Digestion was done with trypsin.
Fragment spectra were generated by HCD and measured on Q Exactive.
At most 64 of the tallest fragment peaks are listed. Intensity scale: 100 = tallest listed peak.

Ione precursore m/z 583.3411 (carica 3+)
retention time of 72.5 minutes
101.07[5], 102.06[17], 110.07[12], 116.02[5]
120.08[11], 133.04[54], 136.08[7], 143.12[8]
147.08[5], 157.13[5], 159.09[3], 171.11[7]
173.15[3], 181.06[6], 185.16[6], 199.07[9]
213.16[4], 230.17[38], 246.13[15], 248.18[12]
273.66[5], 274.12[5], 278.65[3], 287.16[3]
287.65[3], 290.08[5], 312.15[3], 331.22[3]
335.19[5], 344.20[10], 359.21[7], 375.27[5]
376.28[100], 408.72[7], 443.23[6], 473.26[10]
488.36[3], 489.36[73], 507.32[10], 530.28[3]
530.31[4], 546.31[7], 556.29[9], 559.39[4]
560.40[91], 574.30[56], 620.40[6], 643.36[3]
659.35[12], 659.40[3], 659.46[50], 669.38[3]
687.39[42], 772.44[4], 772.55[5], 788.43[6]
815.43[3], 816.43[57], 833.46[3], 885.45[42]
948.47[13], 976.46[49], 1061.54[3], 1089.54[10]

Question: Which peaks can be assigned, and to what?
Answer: 376.28 [y1], 489.36 [y2], 560.40 [y3], 659.46 [y4], 772.55 [y5], 359.21 [b1], 473.26 [b2], 574.30 [b3], 687.39 [b4], 816.43 [b5], 976.46 [b6], 1089.54 [b7], 556.29 [b3-H2O], 669.38 [b4-H2O], 331.22 [a1], 546.31 [a3], 788.43 [a5], 948.47 [a6], 143.12 [int VA-CO], 171.11 [int VA], 185.16 [int IV-CO], 213.16 [int IV], 246.13 [int C(+57.02)I-CO], 274.12 [int C(+57.02)I], 290.08 [int EC(+57.02)], 102.06 [imm(E)], 133.04 [imm(C(cam))], 230.17 [cleaved tag]

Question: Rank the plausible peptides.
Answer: (+229.16)-ENTLEC(+57.02)IVAIK(+229.16) 99%